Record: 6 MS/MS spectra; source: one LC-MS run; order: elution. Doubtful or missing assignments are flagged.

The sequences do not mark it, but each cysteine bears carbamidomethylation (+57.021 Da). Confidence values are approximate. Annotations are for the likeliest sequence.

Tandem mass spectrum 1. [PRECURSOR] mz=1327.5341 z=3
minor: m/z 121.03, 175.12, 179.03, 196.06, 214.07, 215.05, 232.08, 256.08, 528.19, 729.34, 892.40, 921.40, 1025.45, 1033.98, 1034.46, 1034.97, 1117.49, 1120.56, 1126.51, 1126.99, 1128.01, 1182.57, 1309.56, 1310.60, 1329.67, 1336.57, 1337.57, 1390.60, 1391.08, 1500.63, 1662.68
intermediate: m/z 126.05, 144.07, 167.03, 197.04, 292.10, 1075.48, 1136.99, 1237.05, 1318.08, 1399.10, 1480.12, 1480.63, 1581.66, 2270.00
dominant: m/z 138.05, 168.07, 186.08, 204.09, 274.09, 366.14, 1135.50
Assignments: y1 (175.12), b5 (729.34), b6 (892.40), b9 (1336.57), oxonium HexNAc fragment (138.05), oxonium HexNAc fragment (144.07), oxonium HexNAc-2H2O (168.07), oxonium HexNAc-H2O (186.08), oxonium HexNAc (204.09), oxonium NeuAc-H2O (274.09), oxonium NeuAc (292.10), oxonium HexHexNAc (366.14), oxonium Hex2HexNAc (528.19), Y1²⁺ (1135.50), Y2²⁺ (1237.05), Y3²⁺ (1318.08), Y4²⁺ (1399.10), Y5²⁺ (1480.12), Y1 (2270.00), b9 13C (1337.57), Y5²⁺ 13C (1480.63)
Assignment: WLEHYYCFHGHN(HexNAc4Hex5NeuAc1)FTR
Estimated probability: 0.90
Not ruled out: none found
Intensity explained: 82%

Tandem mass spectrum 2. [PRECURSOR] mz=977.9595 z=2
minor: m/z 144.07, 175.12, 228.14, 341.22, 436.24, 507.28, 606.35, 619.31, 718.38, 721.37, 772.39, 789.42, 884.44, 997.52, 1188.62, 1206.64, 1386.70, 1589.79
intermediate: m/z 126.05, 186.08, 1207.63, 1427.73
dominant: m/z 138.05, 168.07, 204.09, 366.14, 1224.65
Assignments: y4 (436.24), y5 (507.28), y6 (606.35), y7 (721.37), y8 (884.44), y9 (997.52), b2 (228.14), b3 (341.22), b5 (619.31), b6 (718.38), b7 (789.42), b7-NH3 (772.39), oxonium HexNAc fragment (138.05), oxonium HexNAc fragment (144.07), oxonium HexNAc-2H2O (168.07), oxonium HexNAc-H2O (186.08), oxonium HexNAc (204.09), oxonium HexHexNAc (366.14), Y0 (1224.65), Y1 (1427.73)
Assignment: NLLYDVASTTK and O-linked sugar of composition HexNAc2Hex2 (+730.264 Da), position not fixed by the fragments
Estimated probability: 0.90
Not ruled out: none found

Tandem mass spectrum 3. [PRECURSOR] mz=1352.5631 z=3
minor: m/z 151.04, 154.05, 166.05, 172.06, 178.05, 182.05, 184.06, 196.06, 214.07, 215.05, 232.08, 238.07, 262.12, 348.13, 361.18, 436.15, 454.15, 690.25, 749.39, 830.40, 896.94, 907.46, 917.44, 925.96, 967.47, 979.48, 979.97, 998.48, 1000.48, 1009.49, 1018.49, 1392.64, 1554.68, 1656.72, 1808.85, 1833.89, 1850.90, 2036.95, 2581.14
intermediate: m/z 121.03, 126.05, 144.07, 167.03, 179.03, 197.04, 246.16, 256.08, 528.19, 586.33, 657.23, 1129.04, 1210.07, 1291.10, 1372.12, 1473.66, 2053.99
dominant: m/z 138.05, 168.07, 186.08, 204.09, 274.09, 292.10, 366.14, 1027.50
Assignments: y2 (246.16), y3 (361.18), y5 (586.33), y6 (749.39), y8 (907.46), b2 (262.12), b8 (830.40), oxonium HexNAc fragment (138.05), oxonium HexNAc fragment (144.07), oxonium HexNAc-2H2O (168.07), oxonium HexNAc-H2O (186.08), oxonium HexNAc (204.09), oxonium NeuAc-H2O (274.09), oxonium NeuAc (292.10), oxonium HexHexNAc (366.14), oxonium Hex2HexNAc (528.19), oxonium HexHexNAcNeuAc (657.23), Y0²⁺ (925.96), Y1²⁺ (1027.50), Y2²⁺ (1129.04), Y3²⁺ (1210.07), Y4²⁺ (1291.10), Y5²⁺ (1372.12), Y0 (1850.90), Y1 (2053.99)
Assignment: FNPVSGEVN(HexNAc4Hex5NeuAc2)GTYPKDAR
Estimated probability: 0.90
Not ruled out: none found
Intensity explained: 82%

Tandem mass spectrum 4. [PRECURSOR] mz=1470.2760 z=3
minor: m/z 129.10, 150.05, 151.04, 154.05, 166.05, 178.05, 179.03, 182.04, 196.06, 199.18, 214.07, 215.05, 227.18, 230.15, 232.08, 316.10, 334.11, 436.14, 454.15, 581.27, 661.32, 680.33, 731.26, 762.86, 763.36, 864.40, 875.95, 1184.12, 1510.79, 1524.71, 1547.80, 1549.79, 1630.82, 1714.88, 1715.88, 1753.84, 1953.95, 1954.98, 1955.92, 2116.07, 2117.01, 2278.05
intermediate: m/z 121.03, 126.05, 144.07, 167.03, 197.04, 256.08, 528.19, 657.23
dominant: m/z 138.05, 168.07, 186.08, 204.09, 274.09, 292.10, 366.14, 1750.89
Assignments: y4 (581.27), y5 (680.33), y11²⁺ (661.32), b2 (227.18), a2 (199.18), oxonium HexNAc fragment (138.05), oxonium HexNAc fragment (144.07), oxonium HexNAc-2H2O (168.07), oxonium HexNAc-H2O (186.08), oxonium HexNAc (204.09), oxonium NeuAc-H2O (274.09), oxonium NeuAc (292.10), oxonium HexHexNAc (366.14), oxonium Hex2HexNAc (528.19), oxonium HexHexNAcNeuAc (657.23), Y1²⁺ (875.95), Y0 (1547.80), Y1 (1750.89), Y2 (1953.95), Y4 (2278.05)
Assignment: LLPDN(HexNAc5Hex6NeuAc3)TTIVYNER
Estimated probability: 0.90
Not ruled out: none found
Intensity explained: 83%

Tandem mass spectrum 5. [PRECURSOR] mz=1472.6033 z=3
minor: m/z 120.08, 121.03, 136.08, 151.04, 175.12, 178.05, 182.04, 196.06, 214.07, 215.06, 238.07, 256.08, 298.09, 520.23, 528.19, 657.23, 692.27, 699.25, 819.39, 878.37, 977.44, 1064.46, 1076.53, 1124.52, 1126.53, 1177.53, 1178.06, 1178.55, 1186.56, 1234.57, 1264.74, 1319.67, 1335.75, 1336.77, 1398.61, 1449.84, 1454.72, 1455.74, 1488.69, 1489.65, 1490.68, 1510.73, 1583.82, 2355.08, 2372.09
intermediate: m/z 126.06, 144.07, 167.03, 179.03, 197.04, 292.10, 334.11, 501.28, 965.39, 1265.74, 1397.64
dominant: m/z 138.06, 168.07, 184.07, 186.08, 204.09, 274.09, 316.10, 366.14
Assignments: no ion series assigned
Assignment: unknown

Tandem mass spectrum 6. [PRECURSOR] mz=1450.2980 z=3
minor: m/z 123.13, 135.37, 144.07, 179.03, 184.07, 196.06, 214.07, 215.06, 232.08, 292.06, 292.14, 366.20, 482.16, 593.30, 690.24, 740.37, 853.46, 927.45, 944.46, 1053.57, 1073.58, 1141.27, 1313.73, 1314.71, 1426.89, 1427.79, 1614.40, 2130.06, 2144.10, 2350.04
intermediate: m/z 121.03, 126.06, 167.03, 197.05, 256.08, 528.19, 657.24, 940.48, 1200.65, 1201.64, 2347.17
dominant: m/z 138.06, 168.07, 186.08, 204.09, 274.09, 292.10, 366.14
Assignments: y5 (593.30), y6 (740.37), y7 (853.46), y8 (940.48), y9 (1053.57), y10 (1200.65), y11 (1313.73), b9 (944.46), b9-NH3 (927.45), oxonium HexNAc fragment (138.06), oxonium HexNAc fragment (144.07), oxonium HexNAc-2H2O (168.07), oxonium HexNAc-H2O (186.08), oxonium HexNAc (204.09), oxonium NeuAc-H2O (274.09), oxonium NeuAc (292.10), oxonium HexHexNAc (366.14), oxonium Hex2HexNAc (528.19), oxonium HexHexNAcNeuAc (657.24), Y0 (2144.10), Y1 (2347.17)
Assignment: DLN(HexNAc4Hex5NeuAc2)SSSNLLFLSLFNFQGK
Estimated probability: 0.90
Not ruled out: none found
Intensity explained: 83%

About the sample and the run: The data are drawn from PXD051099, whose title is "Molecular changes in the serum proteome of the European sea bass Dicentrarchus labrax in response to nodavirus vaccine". organism=Dicentrarchus labrax. Serum proteins run briefly into SDS-PAGE, excised as a single band, trypsin digested; peptides separated by reverse-phase nanoLC (Vanquish Neo) and analysed label-free on an Orbitrap Exploris 480. Experimental condition: material: blood serum. The proteins were cleaved with trypsin. The experiment used Orbitrap Exploris 480 as its mass spectrometer.